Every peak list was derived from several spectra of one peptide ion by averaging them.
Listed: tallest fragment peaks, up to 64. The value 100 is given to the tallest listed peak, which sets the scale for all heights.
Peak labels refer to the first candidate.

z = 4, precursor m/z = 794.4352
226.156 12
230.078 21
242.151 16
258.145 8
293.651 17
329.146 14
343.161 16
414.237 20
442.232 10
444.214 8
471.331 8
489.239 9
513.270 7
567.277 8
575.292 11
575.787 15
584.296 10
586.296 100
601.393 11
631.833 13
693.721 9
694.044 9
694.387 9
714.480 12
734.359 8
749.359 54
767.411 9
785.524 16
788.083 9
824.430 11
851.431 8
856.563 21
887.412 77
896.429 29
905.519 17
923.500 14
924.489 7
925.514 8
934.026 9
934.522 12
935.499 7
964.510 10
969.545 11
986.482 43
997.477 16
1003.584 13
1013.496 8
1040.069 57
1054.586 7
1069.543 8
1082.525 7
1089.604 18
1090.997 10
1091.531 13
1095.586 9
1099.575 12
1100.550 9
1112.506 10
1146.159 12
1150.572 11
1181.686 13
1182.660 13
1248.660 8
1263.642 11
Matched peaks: 230.08: b2+, 343.16: b3+, 471.33: y4+, 693.72: y19+++, 694.04: y19+++ isotope, 694.39: y19+++ 2nd isotope, 905.52: y16++, 1040.07: y19++, 1089.60: y20++, 1146.16: y21++, 1181.69: y22++
Potential peptides:
#1 NDLQGATLAIVPGDPDRVEKIAALMDKPVK: 0.90
Modified residues: none; Calculated mass: 3173.7118 Da; Matched intensity: 18%; From protein: Uridine phosphorylase (udp, P12758); Protein's organism: Escherichia coli

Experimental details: The sample is from Escherichia coli. Precursor fragmentation: HCD.